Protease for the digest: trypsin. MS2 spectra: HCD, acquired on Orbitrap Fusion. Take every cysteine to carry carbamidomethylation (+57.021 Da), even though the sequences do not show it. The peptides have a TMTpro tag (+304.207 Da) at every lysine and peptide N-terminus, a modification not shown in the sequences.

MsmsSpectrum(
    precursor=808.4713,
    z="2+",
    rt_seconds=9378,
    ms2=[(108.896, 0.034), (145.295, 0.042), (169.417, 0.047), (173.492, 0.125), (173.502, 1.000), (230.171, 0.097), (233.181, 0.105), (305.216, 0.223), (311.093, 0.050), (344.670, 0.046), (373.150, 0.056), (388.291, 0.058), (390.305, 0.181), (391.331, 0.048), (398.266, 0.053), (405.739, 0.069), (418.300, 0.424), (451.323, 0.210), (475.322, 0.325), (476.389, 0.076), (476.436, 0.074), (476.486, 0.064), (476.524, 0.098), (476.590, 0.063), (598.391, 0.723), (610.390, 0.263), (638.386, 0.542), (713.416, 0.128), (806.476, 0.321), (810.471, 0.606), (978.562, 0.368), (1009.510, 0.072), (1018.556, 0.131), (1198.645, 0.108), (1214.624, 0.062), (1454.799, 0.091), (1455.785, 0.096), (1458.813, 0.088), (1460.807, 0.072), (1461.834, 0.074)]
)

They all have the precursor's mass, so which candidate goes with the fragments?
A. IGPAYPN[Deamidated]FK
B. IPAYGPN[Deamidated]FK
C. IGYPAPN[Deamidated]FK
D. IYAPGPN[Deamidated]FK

C. Matched fragment ions of the b and y series: 10 for A, 9 for B, 12 for C and 9 for D.

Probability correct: 99%
Fragment matches: y1 (451.323), y2 (598.391), y3 (713.416), y4 (810.471), y4^2+ (405.739), y6 (978.562), y8 (1198.645), b1 (418.300), b2 (475.322), b3 (638.386), b5 (806.476), b7 (1018.556), a1 (390.305), a3 (610.390), whole tag (305.216)